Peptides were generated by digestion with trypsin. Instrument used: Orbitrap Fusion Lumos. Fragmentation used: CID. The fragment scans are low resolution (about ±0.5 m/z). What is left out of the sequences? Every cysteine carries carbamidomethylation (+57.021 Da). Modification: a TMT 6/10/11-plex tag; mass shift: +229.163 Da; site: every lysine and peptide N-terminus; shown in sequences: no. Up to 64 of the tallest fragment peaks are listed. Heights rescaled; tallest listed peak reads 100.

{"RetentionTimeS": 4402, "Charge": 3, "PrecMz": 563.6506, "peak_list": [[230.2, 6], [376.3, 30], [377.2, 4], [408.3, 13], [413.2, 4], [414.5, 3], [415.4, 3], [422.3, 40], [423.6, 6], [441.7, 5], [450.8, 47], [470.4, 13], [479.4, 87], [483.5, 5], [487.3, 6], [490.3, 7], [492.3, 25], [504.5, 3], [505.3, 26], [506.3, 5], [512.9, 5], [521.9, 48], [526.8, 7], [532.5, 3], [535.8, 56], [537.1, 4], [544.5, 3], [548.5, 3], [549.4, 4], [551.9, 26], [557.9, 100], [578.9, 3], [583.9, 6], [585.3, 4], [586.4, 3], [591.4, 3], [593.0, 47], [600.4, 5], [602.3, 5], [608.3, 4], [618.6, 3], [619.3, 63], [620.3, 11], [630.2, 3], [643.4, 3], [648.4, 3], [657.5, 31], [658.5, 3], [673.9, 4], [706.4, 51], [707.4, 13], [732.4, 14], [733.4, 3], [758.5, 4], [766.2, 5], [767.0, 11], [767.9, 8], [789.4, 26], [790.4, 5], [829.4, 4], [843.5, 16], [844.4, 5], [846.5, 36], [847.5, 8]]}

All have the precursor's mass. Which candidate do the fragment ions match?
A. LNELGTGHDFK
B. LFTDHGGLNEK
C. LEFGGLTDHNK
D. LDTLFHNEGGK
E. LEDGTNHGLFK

LFTDHGGLNEK, candidate B.

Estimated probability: 0.99
Fragment ions: 376.3 y1 | 505.3 y2 | 619.3 y3 | 732.4 y4 | 789.4 y5 | 846.5 y6 | 492.3 y7^2+ | 600.4 y9^2+ | 673.9 y10^2+ | 490.3 b2 | 706.4 b4 | 843.5 b5 | 422.3 b5^2+ | 450.8 b6^2+ | 479.4 b7^2+ | 535.8 b8^2+ | 593.0 b9^2+ | 657.5 b10^2+ | 602.3 y3-NH3 | 470.4 b7-H2O^2+ | 557.9 prec-H2O^3+ | 377.2 y1 M+1 | 506.3 y2 M+1 | 620.3 y3 M+1 | 707.4 b4 M+1 | 733.4 y4 M+1 | 790.4 y5 M+1 | 844.4 b5 M+1 | 847.5 y6 M+1